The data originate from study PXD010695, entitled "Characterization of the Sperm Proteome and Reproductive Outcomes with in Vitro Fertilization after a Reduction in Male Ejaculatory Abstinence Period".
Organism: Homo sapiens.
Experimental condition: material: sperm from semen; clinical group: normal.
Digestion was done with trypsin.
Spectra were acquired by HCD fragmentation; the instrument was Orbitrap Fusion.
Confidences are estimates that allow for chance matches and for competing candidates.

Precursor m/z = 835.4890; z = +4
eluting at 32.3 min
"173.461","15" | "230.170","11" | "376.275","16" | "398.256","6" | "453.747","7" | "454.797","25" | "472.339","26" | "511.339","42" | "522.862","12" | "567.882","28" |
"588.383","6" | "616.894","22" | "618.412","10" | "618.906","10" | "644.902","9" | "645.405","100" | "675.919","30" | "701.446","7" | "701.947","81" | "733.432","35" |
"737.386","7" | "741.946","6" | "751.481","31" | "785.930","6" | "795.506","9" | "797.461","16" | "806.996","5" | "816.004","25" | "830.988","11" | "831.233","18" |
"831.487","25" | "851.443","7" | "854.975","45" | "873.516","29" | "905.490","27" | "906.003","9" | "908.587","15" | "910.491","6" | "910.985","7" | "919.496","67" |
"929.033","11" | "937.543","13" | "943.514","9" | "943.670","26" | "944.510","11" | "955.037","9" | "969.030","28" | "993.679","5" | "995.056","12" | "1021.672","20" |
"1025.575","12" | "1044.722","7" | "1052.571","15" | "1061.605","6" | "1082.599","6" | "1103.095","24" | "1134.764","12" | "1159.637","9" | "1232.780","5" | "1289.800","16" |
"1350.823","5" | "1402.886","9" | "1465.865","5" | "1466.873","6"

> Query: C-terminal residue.
That is lysine (K).

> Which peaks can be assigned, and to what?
{"y8++": 645.405, "y9++": 701.947, "b14++": 919.496, "b13++": 854.975, "b7++": 511.339, "b11++": 733.432, "y10++": 751.481, "b10++": 675.919, "y12++": 873.516, "b15++": 969.030, "b8++": 567.882, "y4": 943.670, "y4++": 472.339, "y11++": 816.004, "parent-NH3++++ iso1": 831.487, "b6++": 454.797, "y16++": 1103.095, "y7++": 616.894, "b7": 1021.672, "parent-NH3++++": 831.233, "b12++": 797.461, "y1": 376.275, "y8": 1289.800, "y15++": 1052.571, "b6": 908.587, "y13++": 937.543, "y14++": 995.056, "b8": 1134.764, "b16++": 1025.575, "y5++": 522.862, "tag ion": 230.170, "parent-H2O++++": 830.988, "y13-NH3++": 929.033, "b5": 795.506, "y17++": 1159.637, "y9": 1402.886, "y5": 1044.722, "b14-NH3++": 910.985, "b5++": 398.256, "b18++": 1082.599, "y6++": 588.383, "b14-H2O++": 910.491, "b11 iso1": 1466.873, "b11": 1465.865, "y7": 1232.780, "b10": 1350.823, "y11-H2O++": 806.996, "a7": 993.679}

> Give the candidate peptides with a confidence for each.
#1 (+229.16)-RPNVVLLLTDDQDEVLGGMTPLK(+229.16)K(+229.16), very strong